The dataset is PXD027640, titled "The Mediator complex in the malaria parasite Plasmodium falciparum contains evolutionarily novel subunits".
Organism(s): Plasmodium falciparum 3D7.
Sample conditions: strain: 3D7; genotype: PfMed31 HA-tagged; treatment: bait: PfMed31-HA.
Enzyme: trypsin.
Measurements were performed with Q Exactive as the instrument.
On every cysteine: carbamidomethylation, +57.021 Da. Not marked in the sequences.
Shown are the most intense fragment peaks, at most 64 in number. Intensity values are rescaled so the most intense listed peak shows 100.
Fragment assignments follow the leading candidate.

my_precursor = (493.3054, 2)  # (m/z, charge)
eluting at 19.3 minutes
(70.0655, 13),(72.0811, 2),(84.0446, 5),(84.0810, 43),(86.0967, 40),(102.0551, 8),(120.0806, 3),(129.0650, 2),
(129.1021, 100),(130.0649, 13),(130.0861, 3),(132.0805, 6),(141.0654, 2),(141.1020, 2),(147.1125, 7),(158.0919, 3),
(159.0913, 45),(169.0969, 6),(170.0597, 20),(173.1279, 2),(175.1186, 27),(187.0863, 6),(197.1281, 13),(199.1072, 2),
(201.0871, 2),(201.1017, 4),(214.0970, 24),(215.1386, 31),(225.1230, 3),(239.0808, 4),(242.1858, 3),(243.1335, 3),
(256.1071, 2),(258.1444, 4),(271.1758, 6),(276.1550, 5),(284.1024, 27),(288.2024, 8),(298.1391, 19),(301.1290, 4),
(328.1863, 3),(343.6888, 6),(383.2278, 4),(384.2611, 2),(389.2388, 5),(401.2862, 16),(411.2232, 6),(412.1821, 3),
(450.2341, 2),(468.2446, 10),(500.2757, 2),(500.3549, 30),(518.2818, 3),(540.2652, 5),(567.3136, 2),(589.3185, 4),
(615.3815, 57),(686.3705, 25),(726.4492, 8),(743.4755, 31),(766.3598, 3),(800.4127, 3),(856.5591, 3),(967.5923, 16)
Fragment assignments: 72.0811 -> immonium V; 84.0446 -> immonium E-H2O; 84.0810 -> immonium K-NH3; 86.0967 -> immonium L/I; 102.0551 -> a1+; 158.0919 -> y1-NH3+; 175.1186 -> y1+; 215.1386 -> a2+; 225.1230 -> b2-H2O+; 243.1335 -> b2+; 271.1758 -> y2-NH3+; 288.2024 -> y2+; 328.1863 -> DVL internal; 384.2611 -> y3-NH3+; 401.2862 -> y3+; 468.2446 -> b4-H2O+; 500.3549 -> y4+; 567.3136 -> b5-H2O+; 615.3815 -> y5+; 726.4492 -> y6-NH3+; 743.4755 -> y6+; 856.5591 -> y7+
Match: ELKDVLLR
Chance of being right: 99%
Modifications: none; Formula: C44H80N12O13; Bond coverage: 7 of 7; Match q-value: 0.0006; Taxon: Plasmodium falciparum; Observed mass: 984.596 Da; Residues the ladder does not order: none
Probable second peptide in the scan: WNPAEIEK (2+), giving 147.1125 -> y1+; 276.1550 -> y2+; 301.1290 -> b2+; 389.2388 -> y3+; 518.2818 -> y4+; 589.3185 -> y5+; 686.3705 -> y6+; 800.4127 -> y7+